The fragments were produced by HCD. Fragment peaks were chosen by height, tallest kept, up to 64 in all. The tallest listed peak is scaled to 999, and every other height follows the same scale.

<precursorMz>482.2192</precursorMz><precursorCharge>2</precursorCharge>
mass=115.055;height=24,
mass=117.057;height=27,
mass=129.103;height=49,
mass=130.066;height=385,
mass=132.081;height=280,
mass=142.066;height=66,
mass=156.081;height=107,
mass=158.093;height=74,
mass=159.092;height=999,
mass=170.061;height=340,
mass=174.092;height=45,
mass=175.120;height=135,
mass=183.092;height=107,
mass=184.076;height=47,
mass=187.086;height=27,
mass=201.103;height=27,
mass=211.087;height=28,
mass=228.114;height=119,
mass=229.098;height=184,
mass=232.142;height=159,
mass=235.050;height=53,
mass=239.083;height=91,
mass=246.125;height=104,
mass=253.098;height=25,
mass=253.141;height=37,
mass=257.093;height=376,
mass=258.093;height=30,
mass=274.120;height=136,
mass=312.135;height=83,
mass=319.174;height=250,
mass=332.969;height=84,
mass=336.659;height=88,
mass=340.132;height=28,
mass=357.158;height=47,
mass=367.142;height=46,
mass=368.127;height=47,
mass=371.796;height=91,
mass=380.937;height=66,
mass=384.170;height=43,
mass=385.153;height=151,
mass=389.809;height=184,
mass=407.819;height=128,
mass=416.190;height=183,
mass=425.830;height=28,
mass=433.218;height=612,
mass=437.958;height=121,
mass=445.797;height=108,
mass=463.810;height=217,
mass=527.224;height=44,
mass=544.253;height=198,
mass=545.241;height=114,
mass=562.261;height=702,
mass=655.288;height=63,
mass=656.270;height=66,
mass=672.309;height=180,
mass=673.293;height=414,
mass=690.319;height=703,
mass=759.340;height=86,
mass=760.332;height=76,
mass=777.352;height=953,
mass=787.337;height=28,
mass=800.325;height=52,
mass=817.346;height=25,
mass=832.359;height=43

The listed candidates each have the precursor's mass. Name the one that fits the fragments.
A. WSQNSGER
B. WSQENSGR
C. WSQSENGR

Candidate B: WSQENSGR. Matched b and y ions: 5 for A, 8 for B and 6 for C.

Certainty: 99%
Explained peaks:
ion	m/z
y1-NH3	158.093
immonium W	159.092
y1	175.120
y2	232.142
a2	246.125
b2	274.120
y3	319.174
y6-H2O 2+	336.659
b3-H2O	384.170
b3-NH3	385.153
y4-NH3	416.190
y4	433.218
y5-H2O	544.253
y5	562.261
y6-H2O	672.309
y6-NH3	673.293
y6	690.319
y7-H2O	759.340
y7-NH3	760.332
y7	777.352